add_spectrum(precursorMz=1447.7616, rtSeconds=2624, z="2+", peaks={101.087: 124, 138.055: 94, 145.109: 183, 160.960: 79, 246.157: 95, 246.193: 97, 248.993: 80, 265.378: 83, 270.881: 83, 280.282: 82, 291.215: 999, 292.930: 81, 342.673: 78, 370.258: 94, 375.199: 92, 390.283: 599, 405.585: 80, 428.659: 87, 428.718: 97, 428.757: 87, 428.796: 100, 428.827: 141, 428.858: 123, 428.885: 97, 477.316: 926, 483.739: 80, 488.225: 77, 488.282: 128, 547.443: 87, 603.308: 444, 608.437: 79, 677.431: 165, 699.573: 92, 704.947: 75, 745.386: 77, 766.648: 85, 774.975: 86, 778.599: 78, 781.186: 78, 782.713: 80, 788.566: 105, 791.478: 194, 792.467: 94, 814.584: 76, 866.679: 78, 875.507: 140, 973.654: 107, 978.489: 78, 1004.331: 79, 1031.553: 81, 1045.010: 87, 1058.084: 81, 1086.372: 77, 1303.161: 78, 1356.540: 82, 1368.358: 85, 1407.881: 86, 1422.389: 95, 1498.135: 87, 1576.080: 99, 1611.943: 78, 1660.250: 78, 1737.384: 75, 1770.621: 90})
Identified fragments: {"291.215": "y1 +K[+144.1021]", "390.283": "y2 +V", "477.316": "y3 +S", "677.431": "y5 +SI", "791.478": "y6 +N", "246.157": "b1 +[+144.1021]-T", "375.199": "b2 +E", "488.282": "b3 +I", "603.308": "b4 +D", "875.507": "b5 +K[+144.1021]", "370.258": "internal K[+144.1021]P", "145.109": "whole tag"}
Proposed sequence: [+144.1021]-TEIDK[+144.1021]PSQMQVTDVQDNSISVK[+144.1021] [high]
Theoretical neutral mass: 2893.5068 Da
Error: +0.6 ppm
Protein match: Fibronectin (FN1, P02751)
Observed mass: 2893.509 Da

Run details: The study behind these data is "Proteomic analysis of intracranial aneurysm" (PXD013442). This one is from Homo sapiens. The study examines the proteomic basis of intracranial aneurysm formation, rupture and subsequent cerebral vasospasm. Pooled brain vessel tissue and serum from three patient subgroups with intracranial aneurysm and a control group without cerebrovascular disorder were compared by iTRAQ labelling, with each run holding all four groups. Proteins were proteolysed with trypsin. The mass spectrometer used was LTQ Orbitrap, with HCD as the fragmentation method.